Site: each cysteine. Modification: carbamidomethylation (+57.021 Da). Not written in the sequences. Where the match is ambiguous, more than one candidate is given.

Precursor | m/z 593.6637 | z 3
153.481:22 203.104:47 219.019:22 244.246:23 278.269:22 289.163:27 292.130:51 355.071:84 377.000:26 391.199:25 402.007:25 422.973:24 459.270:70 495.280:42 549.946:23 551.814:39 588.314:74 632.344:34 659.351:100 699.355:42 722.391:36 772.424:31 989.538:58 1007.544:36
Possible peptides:
1. LAHLATDIATLAEGLGGR | 0.90
Monoisotopic mass: 1777.9686 Da
Mass error: +0.4 ppm
Share of listed intensity explained: 52%
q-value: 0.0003
Protein's organism: Ferrimicrobium acidiphilum
Marked peaks:
289.163 → y3
459.270 → y5
588.314 → y6
659.351 → y7
772.424 → y8
722.391 → b7
1007.544 → b10
989.538 → b10-H2O
495.280 → b10-H2O++
551.814 → b11-H2O++

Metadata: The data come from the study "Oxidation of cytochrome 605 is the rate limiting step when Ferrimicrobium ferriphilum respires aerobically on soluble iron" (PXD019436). The sample material stems from Ferrimicrobium acidiphilum DSM 19497. Experimental condition: strain: DSM 19497; material: cells. The proteins underwent trypsin digestion. Fragmentation by HCD; spectra measured on Orbitrap Fusion.